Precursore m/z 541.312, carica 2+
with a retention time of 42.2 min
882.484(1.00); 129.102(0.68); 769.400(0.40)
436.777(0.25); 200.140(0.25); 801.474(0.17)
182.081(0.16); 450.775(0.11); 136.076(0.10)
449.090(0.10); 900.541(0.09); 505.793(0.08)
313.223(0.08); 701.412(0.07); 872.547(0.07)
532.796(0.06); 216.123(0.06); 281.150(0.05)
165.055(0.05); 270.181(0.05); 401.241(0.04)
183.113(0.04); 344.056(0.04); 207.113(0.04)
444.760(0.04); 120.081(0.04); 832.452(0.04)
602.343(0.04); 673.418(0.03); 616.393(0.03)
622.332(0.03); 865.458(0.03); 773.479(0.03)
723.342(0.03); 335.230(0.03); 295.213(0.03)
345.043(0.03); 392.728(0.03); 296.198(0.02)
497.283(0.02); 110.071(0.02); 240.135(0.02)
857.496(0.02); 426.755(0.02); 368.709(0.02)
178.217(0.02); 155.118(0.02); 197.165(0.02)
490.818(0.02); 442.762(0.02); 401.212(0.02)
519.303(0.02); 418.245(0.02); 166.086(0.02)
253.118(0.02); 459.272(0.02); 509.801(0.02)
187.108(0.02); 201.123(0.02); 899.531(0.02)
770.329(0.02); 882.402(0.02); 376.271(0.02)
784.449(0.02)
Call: AKIFRGQVY (secure, 99%)
Modified residues: none
Molecular formula: C51H80N14O12
Explained intensity: 60%
Bonds covered: 8 of 8
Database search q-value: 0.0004
Measured neutral mass: 1080.609 Da
Residues the ladder does not order: none
Peak labels:
mz,ion
120.08,imm F
136.08,imm Y
182.08,y1+
183.11,b2-NH3+
200.14,b2+
281.15,y2+
295.21,b3-H2O+
296.20,b3-NH3+
313.22,b3+
392.73,b7-NH3++
401.24,b7++
450.78,b8++
497.28,y8-NH3++
505.79,y8++
532.80,prec-NH3++
616.39,b5+
622.33,y5+
673.42,b6+
769.40,y6+
773.48,a7+
784.45,b7-NH3+
801.47,b7+
865.46,y7-NH3+
872.55,a8+
882.48,y7+
900.54,b8+

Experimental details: The sample derives from Homo sapiens. Sample conditions: extract: HLA-I bound peptides (immunoprecipitation). The peptides were not produced by a protease digestion step. Setup: Orbitrap Fusion Lumos, HCD.